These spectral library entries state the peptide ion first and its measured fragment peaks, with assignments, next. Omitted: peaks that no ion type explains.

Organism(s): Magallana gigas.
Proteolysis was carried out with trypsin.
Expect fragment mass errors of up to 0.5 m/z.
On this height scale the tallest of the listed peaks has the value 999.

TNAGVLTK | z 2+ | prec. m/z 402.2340
147.10(59) y1+ | 199.08(54) b2-NH3+ | 216.10(353) b2+ | 248.21(77) y2+ | 287.12(140) b3+ |
361.32(142) y3+ | 392.95(999) p-H2O++ | 426.23(71) b5-NH3+ | 517.26(267) y5+ | 518.37(68) y5+ isotope |
539.29(52) b6-NH3+ | 588.34(708) y6+ | 589.35(207) y6+ isotope | 639.36(40) b7-H2O+ | 640.33(40) b7-NH3+
Reliability: 99%